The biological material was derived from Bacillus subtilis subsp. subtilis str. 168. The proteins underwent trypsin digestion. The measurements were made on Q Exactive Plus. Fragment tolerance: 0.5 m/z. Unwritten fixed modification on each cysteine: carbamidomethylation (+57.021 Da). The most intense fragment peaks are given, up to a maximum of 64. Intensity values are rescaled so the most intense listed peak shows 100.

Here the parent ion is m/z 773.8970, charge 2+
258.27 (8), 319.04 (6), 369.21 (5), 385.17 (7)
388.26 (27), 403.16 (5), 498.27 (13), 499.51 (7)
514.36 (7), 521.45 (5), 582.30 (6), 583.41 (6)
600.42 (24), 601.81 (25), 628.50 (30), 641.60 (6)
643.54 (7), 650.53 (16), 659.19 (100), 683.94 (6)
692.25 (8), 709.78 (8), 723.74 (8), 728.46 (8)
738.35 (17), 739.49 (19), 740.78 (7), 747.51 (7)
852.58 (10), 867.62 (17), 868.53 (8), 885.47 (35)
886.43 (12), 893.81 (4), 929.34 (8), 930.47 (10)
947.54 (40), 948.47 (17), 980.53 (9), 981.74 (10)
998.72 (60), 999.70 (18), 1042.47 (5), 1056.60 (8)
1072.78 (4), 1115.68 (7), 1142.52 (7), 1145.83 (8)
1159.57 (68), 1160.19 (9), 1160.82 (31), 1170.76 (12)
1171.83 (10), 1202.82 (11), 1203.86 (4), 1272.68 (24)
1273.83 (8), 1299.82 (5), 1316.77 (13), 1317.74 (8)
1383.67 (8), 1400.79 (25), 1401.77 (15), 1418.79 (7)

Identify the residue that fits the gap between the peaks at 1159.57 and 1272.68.
The residue matching the gap of 113.11 is leucine or isoleucine (L/I), residue mass 113.08.

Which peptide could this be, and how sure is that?
- TENGFLERPDLQK (almost certain)

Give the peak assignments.
y2-NH3 (258.27), b4-NH3 (385.17), y3 (388.26), a5 (521.45), y5-H2O (582.30), y5 (600.42), y10^2+ (601.81), y11^2+ (659.19), y12^2+ (723.74), y6-NH3 (739.49), y7-H2O (867.62), y7 (885.47), y7 isotope (886.43), b8-NH3 (930.47), b8 (947.54), b8 isotope (948.47), y8-H2O (980.53), y8 (998.72), y8 isotope (999.70), b10-NH3 (1142.52), y9 (1145.83), b10 (1159.57), y10 (1202.82), y10 isotope (1203.86), b11 (1272.68), b11 isotope (1273.83), y11-NH3 (1299.82), y11 (1316.77), y11 isotope (1317.74), b12-NH3 (1383.67), b12 (1400.79), b12 isotope (1401.77)

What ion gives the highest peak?
The annotation at m/z 659.19 is y11^2+, which stands for the last 11 residues (NGFLERPDLQK), charge 2+.

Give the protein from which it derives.
Phosphoserine phosphatase RsbU (rsbU, P40399), residues 281 to 293.

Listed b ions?
b8, b10, b11 and b12.

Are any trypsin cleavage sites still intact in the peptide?
The peptide contains none.